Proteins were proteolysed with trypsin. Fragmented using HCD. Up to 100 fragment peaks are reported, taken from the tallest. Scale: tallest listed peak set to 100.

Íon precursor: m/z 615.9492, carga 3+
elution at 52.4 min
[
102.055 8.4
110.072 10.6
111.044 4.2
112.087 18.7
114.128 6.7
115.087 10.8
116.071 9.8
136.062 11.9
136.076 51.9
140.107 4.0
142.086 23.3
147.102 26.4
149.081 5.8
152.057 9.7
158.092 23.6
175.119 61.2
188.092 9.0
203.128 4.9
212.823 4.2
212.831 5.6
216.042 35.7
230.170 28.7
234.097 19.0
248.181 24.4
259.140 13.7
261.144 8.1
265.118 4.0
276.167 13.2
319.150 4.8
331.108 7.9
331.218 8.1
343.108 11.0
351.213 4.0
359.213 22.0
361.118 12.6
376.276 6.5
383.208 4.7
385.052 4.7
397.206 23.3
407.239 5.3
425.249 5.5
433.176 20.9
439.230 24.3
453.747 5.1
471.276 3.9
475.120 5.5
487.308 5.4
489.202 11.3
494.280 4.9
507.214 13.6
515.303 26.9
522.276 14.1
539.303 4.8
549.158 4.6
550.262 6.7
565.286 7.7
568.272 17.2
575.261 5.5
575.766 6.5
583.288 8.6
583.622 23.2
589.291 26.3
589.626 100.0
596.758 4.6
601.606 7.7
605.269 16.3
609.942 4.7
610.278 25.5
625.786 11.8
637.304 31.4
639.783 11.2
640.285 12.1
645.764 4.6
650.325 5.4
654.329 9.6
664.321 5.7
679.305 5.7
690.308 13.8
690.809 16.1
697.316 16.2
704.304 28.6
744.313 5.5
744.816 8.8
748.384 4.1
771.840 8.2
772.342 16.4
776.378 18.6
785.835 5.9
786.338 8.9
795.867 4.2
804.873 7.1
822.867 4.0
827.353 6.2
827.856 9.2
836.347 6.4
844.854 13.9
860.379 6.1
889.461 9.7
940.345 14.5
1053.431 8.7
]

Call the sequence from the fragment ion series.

Precursor m/z = 615.9492, charge = 3+, neutral mass = 1844.826 Da.

The y ions, taken from the C-terminus, build up from water plus a proton (19.018):
y1 175.119: +156.101 = R
y2 276.167: +101.048 = T
y3 439.230: +163.063 = Y
y4 568.272: +129.042 = E
y5 697.316: +129.044 = E
y6 940.345: +243.029 = Y(+79.97)
y7 1053.431: +113.086 = L/I
Gap between the last y ion and the whole peptide (MH+): 792.40 = an unread stretch

b series | from N-terminus | start H+ (1.007):
b1 359.213: +358.206 = E with the terminal +229.16
b2 522.276: +163.063 = Y
b3 637.304: +115.028 = D

The complement of y 1053.431 lies 156.11 from b 637.304: R

Match = [TMT6plex]-EYDRLY[Phospho]EEYTR, mass (calc.) = 1844.819 Da. The masses do not tell L from I, so that choice is not read from the ladders.

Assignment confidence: 0.99
Peak assignments: 102.055 -> immonium E, 112.087 -> immonium R-NH3, 136.076 -> immonium Y, 158.092 -> y1-NH3, 175.119 -> y1, 216.042 -> immonium Y(ph), 230.170 -> tag ion, 259.140 -> y2-NH3, 265.118 -> int YT, 276.167 -> y2, 331.218 -> a1, 359.213 -> b1, 397.206 -> b4^2, 439.230 -> y3, 453.747 -> b5^2, 494.280 -> a2, 522.276 -> b2, 550.262 -> y4-H2O, 568.272 -> y4, 575.261 -> b6^2, 575.766 -> b6^2+i, 583.288 -> precursor-H3PO4^3, 596.758 -> y8-NH3^2, 605.269 -> y8^2, 609.942 -> precursor-H2O^3, 637.304 -> b3, 639.783 -> b7^2, 640.285 -> b7^2+i, 679.305 -> y5-H2O, 697.316 -> y5, 704.304 -> b8^2, 744.313 -> y10^2, 744.816 -> y10^2+i, 776.378 -> b4-NH3, 785.835 -> b9^2, 786.338 -> b9^2+i, 827.353 -> b10-H2O^2, 827.856 -> b10-H2O^2+i, 889.461 -> b5-NH3, 940.345 -> y6, 1053.431 -> y7